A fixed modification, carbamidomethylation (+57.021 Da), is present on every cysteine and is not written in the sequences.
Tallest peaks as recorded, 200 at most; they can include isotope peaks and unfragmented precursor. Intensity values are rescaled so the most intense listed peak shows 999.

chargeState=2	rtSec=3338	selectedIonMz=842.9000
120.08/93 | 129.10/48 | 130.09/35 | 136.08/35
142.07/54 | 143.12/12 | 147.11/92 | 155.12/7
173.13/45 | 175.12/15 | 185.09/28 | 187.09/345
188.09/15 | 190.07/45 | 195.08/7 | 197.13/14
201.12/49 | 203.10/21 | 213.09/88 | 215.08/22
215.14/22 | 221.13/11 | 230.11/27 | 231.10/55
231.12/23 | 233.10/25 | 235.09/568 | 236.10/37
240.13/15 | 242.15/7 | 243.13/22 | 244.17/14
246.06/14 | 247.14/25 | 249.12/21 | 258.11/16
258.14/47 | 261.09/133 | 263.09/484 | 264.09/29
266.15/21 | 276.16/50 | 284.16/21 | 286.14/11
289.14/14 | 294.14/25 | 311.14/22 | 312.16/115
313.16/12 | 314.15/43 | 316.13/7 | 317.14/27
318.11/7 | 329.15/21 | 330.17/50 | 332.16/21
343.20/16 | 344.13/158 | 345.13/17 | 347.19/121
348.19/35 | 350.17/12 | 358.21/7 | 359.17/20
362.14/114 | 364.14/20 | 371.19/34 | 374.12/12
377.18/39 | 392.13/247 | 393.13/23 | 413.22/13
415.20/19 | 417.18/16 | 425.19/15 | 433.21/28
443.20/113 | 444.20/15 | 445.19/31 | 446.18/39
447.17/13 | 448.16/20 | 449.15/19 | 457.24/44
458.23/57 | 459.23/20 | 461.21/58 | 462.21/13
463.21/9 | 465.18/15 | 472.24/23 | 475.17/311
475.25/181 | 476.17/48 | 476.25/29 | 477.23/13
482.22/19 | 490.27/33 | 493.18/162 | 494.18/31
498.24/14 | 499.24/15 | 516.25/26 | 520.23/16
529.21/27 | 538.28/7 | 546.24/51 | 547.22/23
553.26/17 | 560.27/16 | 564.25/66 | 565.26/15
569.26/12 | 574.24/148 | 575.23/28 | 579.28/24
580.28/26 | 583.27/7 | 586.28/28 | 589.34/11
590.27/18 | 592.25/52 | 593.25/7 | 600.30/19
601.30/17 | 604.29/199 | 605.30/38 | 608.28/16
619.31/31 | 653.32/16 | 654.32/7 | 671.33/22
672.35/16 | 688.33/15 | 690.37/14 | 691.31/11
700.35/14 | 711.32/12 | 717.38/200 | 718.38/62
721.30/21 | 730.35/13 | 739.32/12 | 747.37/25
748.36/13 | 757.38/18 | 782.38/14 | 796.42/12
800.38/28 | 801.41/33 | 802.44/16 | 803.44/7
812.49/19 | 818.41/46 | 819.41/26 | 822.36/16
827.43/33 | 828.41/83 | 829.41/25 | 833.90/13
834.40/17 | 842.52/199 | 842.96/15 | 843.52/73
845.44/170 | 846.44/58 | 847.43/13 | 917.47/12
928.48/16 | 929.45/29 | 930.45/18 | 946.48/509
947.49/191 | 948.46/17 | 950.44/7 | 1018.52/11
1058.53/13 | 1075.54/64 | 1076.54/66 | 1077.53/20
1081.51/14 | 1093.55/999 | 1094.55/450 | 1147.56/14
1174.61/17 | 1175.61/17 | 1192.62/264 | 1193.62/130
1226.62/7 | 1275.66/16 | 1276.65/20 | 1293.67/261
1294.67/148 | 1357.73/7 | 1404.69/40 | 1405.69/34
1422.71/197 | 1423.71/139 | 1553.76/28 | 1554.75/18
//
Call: MMETVFTQLEQAEK (99%)
Calculated monoisotopic mass: 1683.7848 Da
Matched intensity: 78%
Cleavages seen: 13 of 13
Precursor neutral mass: 1683.785 Da
Order not shown by the fragments: none
Fragment assignments: 120.08 -> F immonium | 129.10 -> y1-H2O | 130.09 -> y1-NH3 | 147.11 -> y1 | 173.13 -> TV-CO internal | 201.12 -> TV internal | 203.10 -> ET-CO internal | 213.09 -> ET-H2O internal | 215.14 -> LE-CO internal | 221.13 -> FT-CO internal | 230.11 -> TQ internal | 231.10 -> ET internal | 231.12 -> FT-H2O internal | 233.10 -> ME-CO internal | 235.09 -> a2 | 236.10 -> a2 13C | 242.15 -> QL internal | 243.13 -> LE internal | 247.14 -> VF internal | 249.12 -> FT internal | 258.11 -> EQ internal | 258.14 -> y2-H2O | 261.09 -> ME internal | 263.09 -> b2 | 264.09 -> b2 13C | 276.16 -> y2 | 311.14 -> EQA-H2O internal | 329.15 -> EQA internal | 330.17 -> y3-NH3 | 343.20 -> TQL internal | 344.13 -> MET-H2O internal | 345.13 -> MET-H2O internal 13C | 347.19 -> y3 | 348.19 -> TVF internal | 359.17 -> FTQ-H2O internal | 362.14 -> MET internal | 364.14 -> a3 | 371.19 -> QLE internal | 374.12 -> b3-H2O | 377.18 -> FTQ internal | 392.13 -> b3 | 393.13 -> b3 13C | 457.24 -> y4-H2O | 458.23 -> y4-NH3 | 459.23 -> y4-NH3 13C | 461.21 -> METV internal | 462.21 -> METV internal 13C | 465.18 -> a4 | 472.24 -> TQLE internal | 475.17 -> b4-H2O | 475.25 -> y4 | 476.17 -> b4-H2O 13C | 476.25 -> VFTQ internal | 477.23 -> ETVF internal | 490.27 -> FTQL internal | 493.18 -> b4 | 494.18 -> b4 13C | 538.28 -> y9-H2O++ | 564.25 -> a5 | 565.26 -> a5 13C | 574.24 -> b5-H2O | 575.23 -> b5-H2O 13C | 586.28 -> y5-H2O | 592.25 -> b5 | 593.25 -> b5 13C | 604.29 -> y5 | 605.30 -> y5 13C | 700.35 -> y6-NH3 | 711.32 -> a6 | 717.38 -> y6 | 718.38 -> y6 13C | 721.30 -> b6-H2O | 739.32 -> b6 | 822.36 -> b7-H2O | 827.43 -> y7-H2O | 828.41 -> y7-NH3 | 829.41 -> y7-NH3 13C | 845.44 -> y7 | 846.44 -> y7 13C | 928.48 -> y8-H2O | 929.45 -> y8-NH3 | 930.45 -> y8-NH3 13C | 946.48 -> y8 | 947.49 -> y8 13C | 1075.54 -> y9-H2O | 1076.54 -> y9-NH3 | 1077.53 -> y9-NH3 13C | 1081.51 -> b9 | 1093.55 -> y9 | 1094.55 -> y9 13C | 1174.61 -> y10-H2O | 1175.61 -> y10-H2O 13C | 1192.62 -> y10 | 1193.62 -> y10 13C | 1275.66 -> y11-H2O | 1276.65 -> y11-NH3 | 1293.67 -> y11 | 1294.67 -> y11 13C | 1404.69 -> y12-H2O | 1405.69 -> y12-H2O 13C | 1422.71 -> y12 | 1423.71 -> y12 13C | 1553.76 -> y13 | 1554.75 -> y13 13C

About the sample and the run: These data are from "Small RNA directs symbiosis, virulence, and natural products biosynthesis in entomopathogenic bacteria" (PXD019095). organism=Photorhabdus laumondii. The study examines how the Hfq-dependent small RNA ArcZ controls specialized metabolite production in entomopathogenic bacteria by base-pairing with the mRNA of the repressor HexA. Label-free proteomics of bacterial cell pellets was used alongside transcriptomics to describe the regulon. Proteolytic enzyme: trypsin. The mass spectrometer was Q Exactive.